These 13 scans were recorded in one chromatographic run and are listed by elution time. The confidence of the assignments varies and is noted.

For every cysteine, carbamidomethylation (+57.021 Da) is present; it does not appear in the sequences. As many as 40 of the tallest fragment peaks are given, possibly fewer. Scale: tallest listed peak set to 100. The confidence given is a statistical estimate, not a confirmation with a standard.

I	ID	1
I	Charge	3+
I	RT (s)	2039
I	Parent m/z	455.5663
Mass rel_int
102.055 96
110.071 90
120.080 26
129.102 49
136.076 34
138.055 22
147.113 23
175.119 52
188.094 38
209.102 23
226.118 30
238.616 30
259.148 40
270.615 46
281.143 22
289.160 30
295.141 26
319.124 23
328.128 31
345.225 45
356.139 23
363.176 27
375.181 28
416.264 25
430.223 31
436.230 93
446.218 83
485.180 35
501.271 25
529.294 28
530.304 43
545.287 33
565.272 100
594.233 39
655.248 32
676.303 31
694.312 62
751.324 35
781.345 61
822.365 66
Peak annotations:
110.071 → Imm-H
175.119 → y1
226.118 → b2-H2O
295.141 → b5^2
345.225 → y3
363.176 → b3-H2O
416.264 → y4
530.304 → y5
Ranked matches:
1) KDHPQ(-17.03)VM(+15.99)NAAVR (35%)

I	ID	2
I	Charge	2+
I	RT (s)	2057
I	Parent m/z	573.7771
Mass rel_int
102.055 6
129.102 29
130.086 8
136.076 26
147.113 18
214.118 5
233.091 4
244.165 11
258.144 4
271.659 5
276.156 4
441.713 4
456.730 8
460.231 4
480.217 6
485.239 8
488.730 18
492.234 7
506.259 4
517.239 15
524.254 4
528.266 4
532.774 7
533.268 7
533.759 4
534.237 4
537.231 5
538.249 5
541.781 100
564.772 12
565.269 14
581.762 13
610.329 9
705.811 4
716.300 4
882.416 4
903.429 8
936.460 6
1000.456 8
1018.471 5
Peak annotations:
102.055 → Imm-E
129.102 → y1-H2O
130.086 → y1-NH3
147.113 → y1
258.144 → y2-H2O
276.156 → y2
456.730 → y8-CH4SO^2
480.217 → y8-NH3^2
485.239 → y9-CH4SO^2
488.730 → y8^2
517.239 → y9^2
537.231 → y4
541.781 → parent-CH4SO^2
564.772 → parent-H2O^2
565.269 → parent-NH3^2
610.329 → b6
1000.456 → b9
Ranked matches:
1) LGPARDNM(+15.99)EK (90%)

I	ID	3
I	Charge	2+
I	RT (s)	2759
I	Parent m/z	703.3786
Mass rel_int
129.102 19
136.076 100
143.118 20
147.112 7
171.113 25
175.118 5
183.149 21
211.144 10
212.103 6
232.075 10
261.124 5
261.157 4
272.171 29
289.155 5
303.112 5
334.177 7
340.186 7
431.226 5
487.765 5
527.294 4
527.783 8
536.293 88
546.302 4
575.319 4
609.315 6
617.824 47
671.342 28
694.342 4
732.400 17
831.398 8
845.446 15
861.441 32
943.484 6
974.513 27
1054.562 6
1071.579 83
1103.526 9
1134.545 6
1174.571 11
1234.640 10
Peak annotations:
129.102 → y1-H2O
136.076 → Imm-Y
143.118 → a2
147.112 → y1
171.113 → b2
183.149 → internal-PI-CO
211.144 → internal-PI
261.124 → internal-YP
261.157 → y2
334.177 → b3
340.186 → internal-PIE
431.226 → b4
487.765 → y8^2
527.783 → y9-NH3^2
536.293 → y9^2
546.302 → y4
609.315 → y10-NH3^2
617.824 → y10^2
732.400 → y6
861.441 → y7
1054.562 → y9-NH3
1071.579 → y9
1234.640 → y10
Ranked matches:
1) AVYPIESVRENK as its M+1 isotope (99%)

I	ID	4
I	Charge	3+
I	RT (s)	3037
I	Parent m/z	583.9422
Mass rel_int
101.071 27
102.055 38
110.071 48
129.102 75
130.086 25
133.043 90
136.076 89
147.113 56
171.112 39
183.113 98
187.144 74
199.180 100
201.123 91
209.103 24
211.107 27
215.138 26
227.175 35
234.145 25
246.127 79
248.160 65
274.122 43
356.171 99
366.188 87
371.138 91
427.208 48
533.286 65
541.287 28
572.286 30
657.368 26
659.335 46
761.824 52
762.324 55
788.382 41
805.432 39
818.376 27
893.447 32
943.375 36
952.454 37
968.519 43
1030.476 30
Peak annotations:
102.055 → Imm-E
129.102 → y1-H2O
130.086 → y1-NH3
147.113 → y1
199.180 → a2
227.175 → b2
761.824 → y13^2
762.324 → y13^2 isotope
818.376 → y14^2
Ranked matches:
1) LLDDGMTENDDRNLK as its M+1 isotope (60%)

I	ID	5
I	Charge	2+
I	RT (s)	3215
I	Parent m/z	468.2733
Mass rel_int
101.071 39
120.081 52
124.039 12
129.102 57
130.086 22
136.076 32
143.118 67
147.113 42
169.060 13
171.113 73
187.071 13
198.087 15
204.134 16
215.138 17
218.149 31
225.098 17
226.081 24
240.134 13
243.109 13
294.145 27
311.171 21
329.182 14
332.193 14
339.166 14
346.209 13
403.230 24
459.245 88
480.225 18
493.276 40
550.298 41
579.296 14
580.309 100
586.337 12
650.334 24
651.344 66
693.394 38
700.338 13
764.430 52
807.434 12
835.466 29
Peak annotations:
101.071 → Imm-Q
120.081 → Imm-F
129.102 → y1-H2O
130.086 → y1-NH3
143.118 → a2
147.113 → y1
171.113 → b2
204.134 → y2
215.138 → internal-LT
332.193 → y3
403.230 → y4
550.298 → y5
651.344 → y6
764.430 → y7
835.466 → y8
Ranked matches:
1) VALTFAQGK as its M+1 isotope (99%)

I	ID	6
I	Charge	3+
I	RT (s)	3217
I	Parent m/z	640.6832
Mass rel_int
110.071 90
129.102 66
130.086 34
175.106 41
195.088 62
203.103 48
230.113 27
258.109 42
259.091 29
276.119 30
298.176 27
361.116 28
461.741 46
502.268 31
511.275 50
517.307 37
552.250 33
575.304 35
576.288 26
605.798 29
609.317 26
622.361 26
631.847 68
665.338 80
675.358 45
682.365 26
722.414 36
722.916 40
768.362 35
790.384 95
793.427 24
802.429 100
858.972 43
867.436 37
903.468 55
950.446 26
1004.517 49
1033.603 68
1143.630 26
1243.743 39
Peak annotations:
129.102 → y1-H2O
130.086 → y1-NH3
175.106 → a2
203.103 → b2
298.176 → b3-H2O
361.116 → internal-CAE
517.307 → y9^2
722.414 → y13^2
722.916 → y13^2 isotope
793.427 → y14-H2O^2
802.429 → y14^2
858.972 → y15^2
1033.603 → y9
1243.743 → y11
Ranked matches:
1) TTICAEPIPYKVGDKVK as its M+1 isotope (90%)

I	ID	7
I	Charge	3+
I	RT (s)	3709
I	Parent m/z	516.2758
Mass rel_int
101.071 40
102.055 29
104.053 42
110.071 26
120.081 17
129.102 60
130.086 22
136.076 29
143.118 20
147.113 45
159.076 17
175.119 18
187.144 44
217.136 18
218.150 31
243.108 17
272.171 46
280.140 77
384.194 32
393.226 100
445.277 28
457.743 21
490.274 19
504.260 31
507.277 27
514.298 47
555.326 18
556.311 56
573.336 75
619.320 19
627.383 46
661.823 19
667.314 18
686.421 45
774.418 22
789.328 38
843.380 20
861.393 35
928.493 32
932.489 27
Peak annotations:
101.071 → Imm-Q
102.055 → Imm-E
104.053 → Imm-M
110.071 → Imm-H
129.102 → y1-H2O
130.086 → y1-NH3
147.113 → y1
218.150 → y2
243.108 → internal-QN
280.140 → b3
393.226 → b4
445.277 → y4
490.274 → b5
556.311 → y5-NH3
573.336 → y5
619.320 → b6
686.421 → y6
843.380 → b8-H2O
861.393 → b8
928.493 → y8
Ranked matches:
1) AAHLPEQ(-17.03)MIQNIAK (75%)

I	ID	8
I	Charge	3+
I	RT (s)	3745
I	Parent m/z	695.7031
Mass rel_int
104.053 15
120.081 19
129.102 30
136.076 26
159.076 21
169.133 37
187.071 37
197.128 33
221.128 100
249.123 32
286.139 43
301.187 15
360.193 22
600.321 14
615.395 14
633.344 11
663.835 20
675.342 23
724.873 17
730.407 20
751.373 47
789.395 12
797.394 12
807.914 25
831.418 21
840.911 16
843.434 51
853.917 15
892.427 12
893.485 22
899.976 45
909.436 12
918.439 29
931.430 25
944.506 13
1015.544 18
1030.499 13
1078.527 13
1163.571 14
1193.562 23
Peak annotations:
136.076 → Imm-Y
159.076 → a2
187.071 → b2
286.139 → b3
600.321 → y15^3
615.395 → y5
633.344 → y16^3
751.373 → y12^2
807.914 → y13^2
843.434 → y14^2
893.485 → y7
899.976 → y15^2
Ranked matches:
1) DAVIALHEDNIYDKQIAR as its M+1 isotope (99%)

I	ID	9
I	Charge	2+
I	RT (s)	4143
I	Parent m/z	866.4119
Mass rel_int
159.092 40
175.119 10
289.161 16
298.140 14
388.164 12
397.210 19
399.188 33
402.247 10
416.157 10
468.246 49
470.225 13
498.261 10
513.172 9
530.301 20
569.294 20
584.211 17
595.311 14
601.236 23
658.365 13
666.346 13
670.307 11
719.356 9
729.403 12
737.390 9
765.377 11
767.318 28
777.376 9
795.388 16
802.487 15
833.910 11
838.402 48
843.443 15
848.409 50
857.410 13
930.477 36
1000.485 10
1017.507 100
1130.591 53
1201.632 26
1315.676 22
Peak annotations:
159.092 → Imm-W
175.119 → y1
289.161 → y2
388.164 → a4
402.247 → y3
416.157 → b4
513.172 → b5-NH3
530.301 → y5
584.211 → b6-NH3
601.236 → b6
658.365 → y6
729.403 → y7
843.443 → y8
857.410 → parent-NH3^2
930.477 → y9
1000.485 → y10-NH3
1017.507 → y10
1130.591 → y11
1201.632 → y12
1315.676 → y13
Ranked matches:
1) DGGWNALSSNAQGAINR as its M+1 isotope (99%)

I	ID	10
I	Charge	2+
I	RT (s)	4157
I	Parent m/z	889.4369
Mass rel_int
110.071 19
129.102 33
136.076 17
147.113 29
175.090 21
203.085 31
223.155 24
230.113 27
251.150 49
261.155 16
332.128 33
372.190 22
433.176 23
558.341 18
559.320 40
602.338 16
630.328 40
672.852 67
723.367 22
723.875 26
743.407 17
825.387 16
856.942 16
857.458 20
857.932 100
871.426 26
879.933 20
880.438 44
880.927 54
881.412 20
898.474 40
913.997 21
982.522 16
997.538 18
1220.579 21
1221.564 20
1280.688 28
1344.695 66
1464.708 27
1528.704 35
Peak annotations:
129.102 → y1-H2O
147.113 → y1
175.090 → a2
203.085 → b2
261.155 → y2
332.128 → b3
372.190 → y3-NH3
433.176 → b4
559.320 → y5
672.852 → y13^2
879.933 → parent-H2O^2
880.438 → parent-H2O^2 isotope
1344.695 → y13
Ranked matches:
1) MAETPSGM(+15.99)LNAVGLQNK as its M+1 isotope (90%)

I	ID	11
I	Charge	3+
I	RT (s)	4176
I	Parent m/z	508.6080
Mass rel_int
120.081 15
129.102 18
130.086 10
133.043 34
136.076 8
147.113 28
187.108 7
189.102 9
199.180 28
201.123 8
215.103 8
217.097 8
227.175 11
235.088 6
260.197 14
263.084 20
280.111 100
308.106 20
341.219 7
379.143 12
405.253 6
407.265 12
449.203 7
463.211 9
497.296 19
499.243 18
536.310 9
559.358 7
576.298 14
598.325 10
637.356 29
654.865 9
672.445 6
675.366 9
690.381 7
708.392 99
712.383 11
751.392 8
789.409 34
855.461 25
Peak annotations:
187.108 → a2
215.103 → b2
405.253 → y7^2
497.296 → y9^2
559.358 → y5
598.325 → y11^2
654.865 → y12^2
672.445 → y6
712.383 → y13^2
Ranked matches:
1) VDISDPSHIVAITR as its M+1 isotope (90%)

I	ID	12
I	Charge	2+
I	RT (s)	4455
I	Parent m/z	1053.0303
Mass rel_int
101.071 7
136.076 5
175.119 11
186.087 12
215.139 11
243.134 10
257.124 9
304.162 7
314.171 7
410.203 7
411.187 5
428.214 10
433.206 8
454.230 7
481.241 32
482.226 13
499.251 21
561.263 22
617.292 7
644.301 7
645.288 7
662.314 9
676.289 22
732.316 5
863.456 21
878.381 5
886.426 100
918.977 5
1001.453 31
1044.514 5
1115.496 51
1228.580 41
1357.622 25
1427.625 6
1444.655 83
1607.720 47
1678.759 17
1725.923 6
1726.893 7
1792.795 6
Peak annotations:
101.071 → Imm-Q
136.076 → Imm-Y
175.119 → y1
863.456 → y14^2
918.977 → y15-NH3^2
1725.923 → y14
Ranked matches:
1) SYQPQEVEDEKIEQLLR as its M+1 isotope (30%)
2) IEANASNFFLSDM(+15.99)KGTKSK as its M+1 isotope (20%)

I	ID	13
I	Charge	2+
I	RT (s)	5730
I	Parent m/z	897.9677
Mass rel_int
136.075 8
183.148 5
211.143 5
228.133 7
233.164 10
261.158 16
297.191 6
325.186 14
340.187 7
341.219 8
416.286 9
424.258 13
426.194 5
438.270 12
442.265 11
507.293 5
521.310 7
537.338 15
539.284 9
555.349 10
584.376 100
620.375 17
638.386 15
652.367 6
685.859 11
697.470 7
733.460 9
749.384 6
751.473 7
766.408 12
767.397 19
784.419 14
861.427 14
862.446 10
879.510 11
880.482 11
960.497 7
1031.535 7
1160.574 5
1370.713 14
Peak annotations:
136.075 → Imm-Y
228.133 → internal-AVG
233.164 → a2
261.158 → b2
340.187 → internal-PLE
685.859 → y14^2
767.397 → y15^2
861.427 → y9
960.497 → y10
1031.535 → y11
1160.574 → y12
1370.713 → y14
Ranked matches:
1) FLYPLEAVGEGDTALAK as its M+1 isotope (90%)

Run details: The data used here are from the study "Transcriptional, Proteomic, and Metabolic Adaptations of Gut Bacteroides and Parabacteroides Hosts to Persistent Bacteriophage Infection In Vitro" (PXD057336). The proteins underwent trypsin digestion. Fragment spectra were generated by HCD and measured on Orbitrap Exploris 480.